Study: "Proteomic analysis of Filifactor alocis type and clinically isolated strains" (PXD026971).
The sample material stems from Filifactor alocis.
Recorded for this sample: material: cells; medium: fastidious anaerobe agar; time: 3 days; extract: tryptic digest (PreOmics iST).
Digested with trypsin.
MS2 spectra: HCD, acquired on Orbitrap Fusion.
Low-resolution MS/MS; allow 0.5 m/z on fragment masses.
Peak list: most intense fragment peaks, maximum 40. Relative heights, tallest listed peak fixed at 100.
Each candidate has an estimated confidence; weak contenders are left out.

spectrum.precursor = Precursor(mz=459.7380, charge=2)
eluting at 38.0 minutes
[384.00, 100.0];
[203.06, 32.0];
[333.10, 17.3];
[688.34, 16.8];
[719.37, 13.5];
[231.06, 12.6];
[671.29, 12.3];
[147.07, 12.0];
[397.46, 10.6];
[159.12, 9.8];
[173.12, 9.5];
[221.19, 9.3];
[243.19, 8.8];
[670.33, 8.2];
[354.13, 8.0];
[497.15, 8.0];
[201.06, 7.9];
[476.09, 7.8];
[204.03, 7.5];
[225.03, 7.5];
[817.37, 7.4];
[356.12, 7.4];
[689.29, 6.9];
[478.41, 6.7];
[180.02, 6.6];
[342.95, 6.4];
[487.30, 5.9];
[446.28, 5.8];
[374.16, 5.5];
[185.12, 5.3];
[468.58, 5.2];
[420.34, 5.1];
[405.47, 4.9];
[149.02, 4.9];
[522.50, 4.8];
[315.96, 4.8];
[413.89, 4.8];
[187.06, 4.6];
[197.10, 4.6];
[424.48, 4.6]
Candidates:
1. TEQNLWK, probability 0.98
Modified residues: none
Intensity explained: 33%
Taxon: Filifactor alocis
Peak labels: 147.07 [y1], 159.12 [Imm-W], 203.06 [a2], 231.06 [b2], 333.10 [y2], 446.28 [y3], 670.33 [y5-H2O], 671.29 [y5-NH3], 688.34 [y5], 689.29 [y5 isotope], 817.37 [y6]